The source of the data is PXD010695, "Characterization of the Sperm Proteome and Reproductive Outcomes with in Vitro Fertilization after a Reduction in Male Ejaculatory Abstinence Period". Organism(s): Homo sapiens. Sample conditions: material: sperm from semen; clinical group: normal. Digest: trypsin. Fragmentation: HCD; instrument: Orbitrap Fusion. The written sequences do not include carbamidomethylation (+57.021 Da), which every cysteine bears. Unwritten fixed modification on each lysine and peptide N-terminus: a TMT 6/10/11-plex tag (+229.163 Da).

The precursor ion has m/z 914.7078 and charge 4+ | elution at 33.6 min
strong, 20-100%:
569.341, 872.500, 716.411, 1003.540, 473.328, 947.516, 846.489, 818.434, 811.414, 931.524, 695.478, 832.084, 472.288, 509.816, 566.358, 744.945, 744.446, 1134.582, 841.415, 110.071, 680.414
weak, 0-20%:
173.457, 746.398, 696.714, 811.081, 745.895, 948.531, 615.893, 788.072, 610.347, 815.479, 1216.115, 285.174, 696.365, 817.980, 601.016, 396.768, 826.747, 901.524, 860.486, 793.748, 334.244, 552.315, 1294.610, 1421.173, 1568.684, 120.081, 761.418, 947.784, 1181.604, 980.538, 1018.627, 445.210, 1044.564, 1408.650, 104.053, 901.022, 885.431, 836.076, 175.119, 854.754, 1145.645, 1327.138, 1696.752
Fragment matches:
- y5, 569.341
- y8, 872.500
- y6, 716.411
- y9, 1003.540
- b13++, 846.489
- b4, 695.478
- y4, 472.288
- b7++, 509.816
- b8++, 566.358
- b11++ 13C, 744.945
- b11++, 744.446
- y10, 1134.582
- b19+++, 841.415
- immonium H, 110.071
- b10++, 680.414
- b16+++, 696.714
- b9++, 615.893
- b18+++, 788.072
- b14+++, 610.347
- y7, 815.479
- y5++, 285.174
- b12++, 817.980
- b5++, 396.768
- y5-NH3, 552.315
- y11, 1294.610
- b22++, 1421.173
- y13, 1568.684
- immonium F, 120.081
- b22+++, 947.784
- b18++, 1181.604
- b15++, 980.538
- b7, 1018.627
- b16++, 1044.564
- y12, 1408.650
- immonium M, 104.053
- y1, 175.119
- b20++, 1327.138
- y14, 1696.752
Assignment: RVPLPPELVEQFGHMQCNCMMGVFPPISR
Confidence: high, 99%
Calculated monoisotopic mass: 3654.7957 Da; Precursor mass error: +1.8 ppm; Share of listed intensity explained: 64%; Bonds covered: 22 of 28; Precursor neutral mass: 3654.802 Da